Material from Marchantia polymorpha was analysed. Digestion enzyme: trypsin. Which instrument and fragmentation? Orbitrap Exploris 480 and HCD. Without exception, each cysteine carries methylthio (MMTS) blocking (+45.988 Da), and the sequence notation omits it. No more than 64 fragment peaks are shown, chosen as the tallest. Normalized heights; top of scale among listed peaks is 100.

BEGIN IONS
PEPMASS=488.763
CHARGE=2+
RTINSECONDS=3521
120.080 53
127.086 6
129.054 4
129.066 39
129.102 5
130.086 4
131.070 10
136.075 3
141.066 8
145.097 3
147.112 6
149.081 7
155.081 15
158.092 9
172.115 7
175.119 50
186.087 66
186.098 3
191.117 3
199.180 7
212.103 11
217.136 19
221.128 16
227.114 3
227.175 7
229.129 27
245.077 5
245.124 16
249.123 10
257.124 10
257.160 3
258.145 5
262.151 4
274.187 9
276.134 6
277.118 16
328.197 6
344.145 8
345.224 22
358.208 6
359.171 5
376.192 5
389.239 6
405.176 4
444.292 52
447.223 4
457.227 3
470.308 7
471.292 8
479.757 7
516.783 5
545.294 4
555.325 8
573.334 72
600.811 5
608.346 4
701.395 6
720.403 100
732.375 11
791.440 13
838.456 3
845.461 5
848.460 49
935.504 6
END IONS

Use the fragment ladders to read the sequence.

Precursor m/z = 488.763, charge = 2+, neutral mass = 975.511 Da.

Beginning at water plus a proton (19.018), read the y ions from the C-terminus:
y1 175.119: +156.101 = R
y2 274.187: +99.068 = V
y3 345.224: +71.037 = A
y4 444.292: +99.068 = V
y5 573.334: +129.042 = E
y6 720.403: +147.069 = F
y7 791.440: +71.037 = A
y8 848.460: +57.020 = G
Last y ion to whole peptide (MH+): 128.06 = tentatively Q, or A + G, order unknown

b-ion ladder, read starting at the N-terminus, from a single proton (1.007):
b 129.066: +128.059 = tentatively Q, or A + G, order unknown
b 186.087: +57.021 = G
b 257.124: +71.037 = A

Result: <128.059>GAFEVAVR, incomplete where a mass is shown.

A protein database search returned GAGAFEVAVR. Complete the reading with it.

128.059: GA, 128.059 by calculation
Peptide mass: 975.514 Da (calculated).

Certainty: 99%
Ion assignments:
m/z 120.080: immonium F
m/z 129.066: b2
m/z 158.092: a3
m/z 175.119: y1
m/z 186.087: b3
m/z 229.129: a4
m/z 249.123: int(FE-CO)
m/z 257.124: b4
m/z 257.160: y2-NH3
m/z 274.187: y2
m/z 276.134: int(GAF)
m/z 277.118: int(FE)
m/z 328.197: y3-NH3
m/z 345.224: y3
m/z 405.176: int(GAFE)
m/z 444.292: y4
m/z 447.223: int(AFEV)
m/z 479.757: p-H2O^2+
m/z 555.325: y5-H2O
m/z 573.334: y5
m/z 720.403: y6
m/z 791.440: y7
m/z 848.460: y8